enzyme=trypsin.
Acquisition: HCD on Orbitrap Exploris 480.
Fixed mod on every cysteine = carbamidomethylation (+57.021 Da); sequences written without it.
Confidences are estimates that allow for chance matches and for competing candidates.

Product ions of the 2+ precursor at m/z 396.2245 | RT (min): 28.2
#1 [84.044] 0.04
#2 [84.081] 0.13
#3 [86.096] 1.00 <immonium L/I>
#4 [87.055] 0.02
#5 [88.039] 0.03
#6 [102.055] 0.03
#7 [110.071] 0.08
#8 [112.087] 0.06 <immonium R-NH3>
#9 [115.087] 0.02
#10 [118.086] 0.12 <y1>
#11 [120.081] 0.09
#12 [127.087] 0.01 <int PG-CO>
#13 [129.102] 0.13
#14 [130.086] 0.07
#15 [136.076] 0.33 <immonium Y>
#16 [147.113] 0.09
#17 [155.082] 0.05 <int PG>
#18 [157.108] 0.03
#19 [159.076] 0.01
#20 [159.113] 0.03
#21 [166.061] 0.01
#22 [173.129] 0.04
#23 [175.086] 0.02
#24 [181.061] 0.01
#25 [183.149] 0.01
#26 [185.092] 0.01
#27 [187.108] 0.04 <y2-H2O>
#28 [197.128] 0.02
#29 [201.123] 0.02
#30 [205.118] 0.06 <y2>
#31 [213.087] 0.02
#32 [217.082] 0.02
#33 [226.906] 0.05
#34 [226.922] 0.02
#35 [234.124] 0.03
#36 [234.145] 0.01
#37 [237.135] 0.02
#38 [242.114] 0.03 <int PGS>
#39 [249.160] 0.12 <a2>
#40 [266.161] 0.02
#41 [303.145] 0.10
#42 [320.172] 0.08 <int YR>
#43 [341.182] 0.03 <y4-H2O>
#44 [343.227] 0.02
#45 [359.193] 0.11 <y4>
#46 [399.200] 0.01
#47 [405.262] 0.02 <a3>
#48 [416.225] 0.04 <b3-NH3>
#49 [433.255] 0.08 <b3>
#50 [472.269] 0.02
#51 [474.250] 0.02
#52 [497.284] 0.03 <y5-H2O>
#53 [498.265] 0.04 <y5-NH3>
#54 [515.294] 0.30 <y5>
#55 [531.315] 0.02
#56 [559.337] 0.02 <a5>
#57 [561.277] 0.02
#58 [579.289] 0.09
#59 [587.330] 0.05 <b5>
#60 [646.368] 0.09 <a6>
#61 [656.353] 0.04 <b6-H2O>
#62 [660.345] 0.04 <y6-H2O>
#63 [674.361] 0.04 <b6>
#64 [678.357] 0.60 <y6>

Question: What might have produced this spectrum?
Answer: LYRPGSV, 95%

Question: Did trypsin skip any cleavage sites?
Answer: None.

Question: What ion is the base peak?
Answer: The peak at m/z 86.096 is assigned to immonium L/I, which represents the immonium ion of leucine or isoleucine.

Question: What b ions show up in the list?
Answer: b3, b5 and b6.